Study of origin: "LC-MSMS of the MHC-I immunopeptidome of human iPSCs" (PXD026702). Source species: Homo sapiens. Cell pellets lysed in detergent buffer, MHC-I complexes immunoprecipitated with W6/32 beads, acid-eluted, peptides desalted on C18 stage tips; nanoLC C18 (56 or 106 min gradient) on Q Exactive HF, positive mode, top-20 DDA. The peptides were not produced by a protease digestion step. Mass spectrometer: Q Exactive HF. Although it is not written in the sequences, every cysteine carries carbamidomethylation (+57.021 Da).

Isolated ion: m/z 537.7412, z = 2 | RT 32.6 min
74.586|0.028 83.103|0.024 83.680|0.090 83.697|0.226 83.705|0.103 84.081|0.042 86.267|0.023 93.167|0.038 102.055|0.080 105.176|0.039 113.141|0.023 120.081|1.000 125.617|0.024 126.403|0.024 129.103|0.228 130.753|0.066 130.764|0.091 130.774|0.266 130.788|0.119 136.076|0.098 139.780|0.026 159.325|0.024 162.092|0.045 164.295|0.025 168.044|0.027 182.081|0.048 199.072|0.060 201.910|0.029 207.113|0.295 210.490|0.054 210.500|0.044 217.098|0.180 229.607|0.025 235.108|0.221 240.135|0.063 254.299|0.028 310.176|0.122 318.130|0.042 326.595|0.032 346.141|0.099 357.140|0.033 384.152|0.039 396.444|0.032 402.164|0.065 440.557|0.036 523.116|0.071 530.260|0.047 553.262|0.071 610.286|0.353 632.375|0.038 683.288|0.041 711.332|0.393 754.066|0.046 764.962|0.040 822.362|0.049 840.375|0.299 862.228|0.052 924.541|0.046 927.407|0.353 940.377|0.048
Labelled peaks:
84.081: Imm-K-NH3
102.055: Imm-E
120.081: Imm-F
136.076: Imm-Y
182.081: y1
207.113: a2
217.098: b2-H2O
235.108: b2
310.176: y2
318.130: int(SET)
346.141: b3-H2O
553.262: y5
610.286: y6
711.332: y7
822.362: y8-H2O
840.375: y8
927.407: y9
Shortlist:
- FSETGGGEKY (confident)
PTMs: none
Calculated monoisotopic mass: 1073.4666 Da
Error: +1.2 ppm
Share of listed intensity explained: 60%
Bonds covered: 7 of 9
Protein match: Cytoplasmic dynein 2 heavy chain 1 (DYNC2H1, Q8NCM8)
Position in protein: 2824-2833
Organism: Homo sapiens
Residues the ladder does not order: G6-E8